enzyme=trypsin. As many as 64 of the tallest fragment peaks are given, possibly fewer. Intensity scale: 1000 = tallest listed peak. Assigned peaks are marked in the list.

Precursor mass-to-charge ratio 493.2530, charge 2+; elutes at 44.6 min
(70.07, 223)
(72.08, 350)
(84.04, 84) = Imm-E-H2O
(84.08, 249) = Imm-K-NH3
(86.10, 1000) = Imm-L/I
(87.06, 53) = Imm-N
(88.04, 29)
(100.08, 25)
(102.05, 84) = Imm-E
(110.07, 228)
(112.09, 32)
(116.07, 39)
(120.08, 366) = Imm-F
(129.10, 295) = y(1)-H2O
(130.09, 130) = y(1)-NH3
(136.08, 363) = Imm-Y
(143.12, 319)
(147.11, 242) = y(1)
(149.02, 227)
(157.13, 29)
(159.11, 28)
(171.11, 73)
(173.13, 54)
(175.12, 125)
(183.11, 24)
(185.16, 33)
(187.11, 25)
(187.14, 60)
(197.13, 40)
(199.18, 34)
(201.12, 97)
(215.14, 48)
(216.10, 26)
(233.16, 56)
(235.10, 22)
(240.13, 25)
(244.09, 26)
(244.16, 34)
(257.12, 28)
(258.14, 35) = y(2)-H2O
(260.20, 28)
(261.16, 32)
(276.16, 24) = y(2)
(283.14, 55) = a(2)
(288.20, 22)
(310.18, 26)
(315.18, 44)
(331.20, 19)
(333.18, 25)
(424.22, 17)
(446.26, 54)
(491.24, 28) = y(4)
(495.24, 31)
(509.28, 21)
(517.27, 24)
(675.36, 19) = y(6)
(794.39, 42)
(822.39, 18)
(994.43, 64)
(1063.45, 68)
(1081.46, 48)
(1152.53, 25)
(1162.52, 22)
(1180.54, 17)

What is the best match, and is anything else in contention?
1) YFAITNEK [good, 95%]

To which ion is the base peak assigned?
m/z 86.10 is identified as Imm-L/I, representing the immonium ion of leucine or isoleucine.

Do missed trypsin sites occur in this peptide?
No, none.

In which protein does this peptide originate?
Vesicle-associated membrane protein 7 (IMP25, Q26586), residues 5 to 12.